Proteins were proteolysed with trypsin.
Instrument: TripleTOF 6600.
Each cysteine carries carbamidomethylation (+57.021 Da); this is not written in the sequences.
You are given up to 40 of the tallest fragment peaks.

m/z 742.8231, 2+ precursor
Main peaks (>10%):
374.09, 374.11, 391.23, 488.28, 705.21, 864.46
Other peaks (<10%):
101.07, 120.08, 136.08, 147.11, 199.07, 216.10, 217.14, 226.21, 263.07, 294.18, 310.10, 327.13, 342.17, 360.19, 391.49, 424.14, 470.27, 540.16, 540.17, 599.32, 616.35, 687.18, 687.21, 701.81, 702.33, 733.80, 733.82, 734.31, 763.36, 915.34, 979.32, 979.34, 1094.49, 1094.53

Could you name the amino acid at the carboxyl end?
K, lysine.

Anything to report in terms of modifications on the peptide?
Yes; oxidation on M3.

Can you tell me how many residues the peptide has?
Number of residues: 12.

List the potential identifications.
QDM[Oxidation]DDTFQPPFK 99%

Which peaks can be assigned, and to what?
101.07 [a1], 120.08 [imm(F)], 147.11 [y1], 216.10 [a2], 263.07 [internal-DM[Oxidation]], 294.18 [y2], 327.13 [b3-64], 374.11 [b3-17], 391.23 [y3], 470.27 [y4-18], 488.28 [y4], 599.32 [y5-17], 616.35 [y5], 705.21 [b6-17], 733.82 [precursor-18(2+)], 734.31 [precursor-17(2+)], 864.46 [y7], 979.34 [b8-18], 1094.53 [y9]

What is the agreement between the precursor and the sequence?
Using the theoretical m/z of 742.8217, one obtains an error of +1.8 ppm.

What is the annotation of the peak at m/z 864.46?
The annotation at m/z 864.46 is y7, which stands for the last 7 residues (TFQPPFK), charge 1+.

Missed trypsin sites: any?
Missed cleavages: none.

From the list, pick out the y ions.
y1, y2, y3, y4, y5, y7 and y9.